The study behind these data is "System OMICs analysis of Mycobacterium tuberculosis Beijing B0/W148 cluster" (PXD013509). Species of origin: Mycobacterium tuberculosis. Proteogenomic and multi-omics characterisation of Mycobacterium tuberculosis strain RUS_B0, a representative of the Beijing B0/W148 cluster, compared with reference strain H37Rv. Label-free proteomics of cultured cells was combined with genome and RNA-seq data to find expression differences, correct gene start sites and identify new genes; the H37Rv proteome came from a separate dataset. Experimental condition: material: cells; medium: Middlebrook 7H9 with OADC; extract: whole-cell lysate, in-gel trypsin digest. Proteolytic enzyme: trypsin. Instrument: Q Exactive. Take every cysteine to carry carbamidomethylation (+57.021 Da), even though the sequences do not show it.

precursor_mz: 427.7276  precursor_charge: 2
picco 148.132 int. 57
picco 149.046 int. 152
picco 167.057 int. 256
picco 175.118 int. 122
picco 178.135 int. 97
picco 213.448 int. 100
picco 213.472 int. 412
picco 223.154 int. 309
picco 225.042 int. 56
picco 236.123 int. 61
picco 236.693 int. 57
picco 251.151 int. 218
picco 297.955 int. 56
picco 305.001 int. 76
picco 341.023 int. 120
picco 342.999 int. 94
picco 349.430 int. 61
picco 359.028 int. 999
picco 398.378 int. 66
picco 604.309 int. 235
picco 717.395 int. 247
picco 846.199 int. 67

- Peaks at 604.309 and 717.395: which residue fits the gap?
  The gap comes to 113.086. The residue that fits is leucine or isoleucine (L/I), residue mass 113.084.

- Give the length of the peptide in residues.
  Its length is 7 residues.

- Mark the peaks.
  175.118 = y1+, 604.309 = y5+, 717.395 = y6+, 251.151 = b2+, 223.154 = a2+

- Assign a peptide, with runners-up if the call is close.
  1. HLETQAR - firm

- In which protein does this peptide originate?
  Deoxyguanosinetriphosphate triphosphohydrolase-like protein (dgt, P9WNY7), residues 356 to 362.

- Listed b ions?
  b2.

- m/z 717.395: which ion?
  The ion observed at m/z 717.395 is y6+. It represents the last 6 residues (LETQAR), charge 1+.

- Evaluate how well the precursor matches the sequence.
  Referenced to the computed m/z of 427.7276, the error is 0.0 ppm.